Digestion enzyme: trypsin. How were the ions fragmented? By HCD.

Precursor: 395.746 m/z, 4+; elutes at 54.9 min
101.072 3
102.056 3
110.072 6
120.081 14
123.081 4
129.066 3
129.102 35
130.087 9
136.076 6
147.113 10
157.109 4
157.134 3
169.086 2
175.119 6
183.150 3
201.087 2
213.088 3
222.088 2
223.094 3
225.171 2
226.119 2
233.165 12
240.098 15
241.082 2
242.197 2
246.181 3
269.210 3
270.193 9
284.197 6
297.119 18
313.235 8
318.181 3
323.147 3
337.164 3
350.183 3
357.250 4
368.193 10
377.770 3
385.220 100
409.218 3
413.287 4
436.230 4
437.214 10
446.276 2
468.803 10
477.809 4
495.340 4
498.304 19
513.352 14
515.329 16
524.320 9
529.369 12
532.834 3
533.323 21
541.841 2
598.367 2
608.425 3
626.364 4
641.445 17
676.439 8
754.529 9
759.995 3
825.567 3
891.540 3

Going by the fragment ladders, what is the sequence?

Precursor: m/z 395.746; charge: 4+; neutral mass: 1578.955 Da.

We read the y series from the C-terminus, starting from water plus a proton (19.018):
y1 147.113: +128.095 = K
y3 357.250: +210.137 = possibly L/I + P
y4 513.352: +156.102 = R
y5 641.445: +128.093 = K
y6 754.529: +113.084 = L/I
y7 825.567: +71.038 = A
Difference between MH+ and the last y ion: 754.40 = a gap, not read here

Series: b; read from: N-terminus; start: a proton (1.007):
b2 270.193: +269.186 = possibly L/I + R
b3 385.220: +115.027 = D
b4 498.304: +113.084 = L/I
b5 626.364: +128.060 = Q

From b 626.364, y 825.567 and the neutral mass: 129.04 = E

These singly charged ions give only part of the sequence: [gap 269.186]DLQEALKR[gap 210.137]K. Read L as L or I.

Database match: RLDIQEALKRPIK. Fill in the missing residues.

269.186 = RL (calculated 269.185)
210.137 = PI (calculated 210.137)
Total: 1578.957 Da calculated, 1578.955 Da from the precursor.

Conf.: near certain, 99%
Peak assignments: 385.220 [b3] | 129.102 [y1-H2O] | 533.323 [y9-NH3^2+] | 498.304 [b4] | 641.445 [y5] | 513.352 [y4] | 468.803 [y8-H2O^2+] | 147.113 [y1] | 368.193 [b3-NH3] | 130.087 [y1-NH3] | 270.193 [b2] | 754.529 [y6] | 357.250 [y3] | 477.809 [y8^2+] | 413.287 [y7^2+] | 495.340 [y4-H2O] | 626.364 [b5] | 532.834 [y9-H2O^2+] | 825.567 [y7] | 377.770 [y6^2+] | 101.072 [imm(Q)] | 102.056 [imm(E)] | 242.197 [a2] | 541.841 [y9^2+] | 201.087 [int. EA] | 598.367 [a5]